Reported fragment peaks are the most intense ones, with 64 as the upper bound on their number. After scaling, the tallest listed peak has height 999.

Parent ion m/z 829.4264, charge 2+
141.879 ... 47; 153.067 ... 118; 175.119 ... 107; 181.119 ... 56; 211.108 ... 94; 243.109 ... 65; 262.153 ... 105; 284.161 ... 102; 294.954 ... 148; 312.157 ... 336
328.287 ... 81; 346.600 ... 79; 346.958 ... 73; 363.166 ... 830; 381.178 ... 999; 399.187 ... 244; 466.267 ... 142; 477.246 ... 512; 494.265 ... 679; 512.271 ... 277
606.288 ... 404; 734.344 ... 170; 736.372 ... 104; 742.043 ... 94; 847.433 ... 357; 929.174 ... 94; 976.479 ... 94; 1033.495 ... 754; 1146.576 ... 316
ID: [Gln->pyro-Glu]-QVTSLLGELQESQSR
Probability: 0.99
Modifications: cyclisation to pyroglutamate on the N-terminus | Calculated monoisotopic mass: 1656.8319 Da | Precursor mass error: +3.8 ppm | Explained intensity: 74% | Backbone bonds with an ion: 12 of 14
Interpreted peaks:
141.879 ... 47 <unassigned>; 153.067 ... 118 <unassigned>; 175.119 ... 107 <y1>; 181.119 ... 56 <unassigned>; 211.108 ... 94 <b2>; 243.109 ... 65 <unassigned>; 262.153 ... 105 <y2>; 284.161 ... 102 <a3>; 294.954 ... 148 <unassigned>; 312.157 ... 336 <b3>
328.287 ... 81 <unassigned>; 346.600 ... 79 <unassigned>; 346.958 ... 73 <unassigned>; 363.166 ... 830 <unassigned>; 381.178 ... 999 <b4-H2O>; 399.187 ... 244 <b4>; 466.267 ... 142 <unassigned>; 477.246 ... 512 <y4>; 494.265 ... 679 <b5-H2O>; 512.271 ... 277 <b5>
606.288 ... 404 <y5>; 734.344 ... 170 <y6>; 736.372 ... 104 <unassigned>; 742.043 ... 94 <unassigned>; 847.433 ... 357 <y7>; 929.174 ... 94 <unassigned>; 976.479 ... 94 <y8>; 1033.495 ... 754 <y9>; 1146.576 ... 316 <y10>

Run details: The analysed material came from Homo sapiens. Peptide fragmentation: HCD.